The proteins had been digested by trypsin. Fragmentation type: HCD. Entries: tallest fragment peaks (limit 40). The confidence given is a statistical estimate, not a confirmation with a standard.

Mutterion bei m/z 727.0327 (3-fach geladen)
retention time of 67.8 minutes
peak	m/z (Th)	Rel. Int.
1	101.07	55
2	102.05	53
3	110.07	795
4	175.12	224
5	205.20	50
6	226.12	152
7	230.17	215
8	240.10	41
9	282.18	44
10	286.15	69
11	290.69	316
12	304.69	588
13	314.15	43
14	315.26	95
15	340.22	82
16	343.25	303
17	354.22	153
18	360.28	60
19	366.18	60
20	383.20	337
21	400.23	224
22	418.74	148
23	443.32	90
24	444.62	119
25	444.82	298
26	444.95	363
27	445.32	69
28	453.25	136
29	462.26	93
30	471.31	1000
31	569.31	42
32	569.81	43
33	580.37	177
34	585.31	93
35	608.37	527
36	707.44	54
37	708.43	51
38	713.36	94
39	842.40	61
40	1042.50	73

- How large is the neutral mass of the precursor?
  With 1.00728 as the proton mass, (m/z − 1.00728) × 3 = 2178.076 Da.

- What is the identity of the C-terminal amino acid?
  R (arginine).

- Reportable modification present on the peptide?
  Yes. Present: a TMT 6/10/11-plex tag on the N-terminus.

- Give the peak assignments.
  m/z 101.07: immonium Q
m/z 102.05: immonium E
m/z 110.07: immonium H
m/z 175.12: y1
m/z 226.12: internal QP
m/z 230.17: intact tag
m/z 286.15: y2-NH3
m/z 304.69: b3^2
m/z 314.15: internal QGQ
m/z 315.26: a1
m/z 343.25: b1
m/z 354.22: b4^2
m/z 366.18: internal HVE
m/z 383.20: y3-NH3
m/z 400.23: y3
m/z 418.74: b5^2
m/z 443.32: a2
m/z 453.25: b6-H2O^2
m/z 462.26: b6^2
m/z 471.31: b2
m/z 569.31: b8^2
m/z 569.81: b8^2 13C
m/z 580.37: a3
m/z 585.31: y5
m/z 608.37: b3
m/z 707.44: b4
m/z 713.36: y6
m/z 842.40: y7
m/z 1042.50: y9

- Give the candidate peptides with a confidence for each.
  (tmt)-IQHVESVDAEEQGQPQR (99%)

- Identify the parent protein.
  Outer dynein arm docking complex subunit 2 (ODAD2, A0A671YSG6), residues 330 to 346.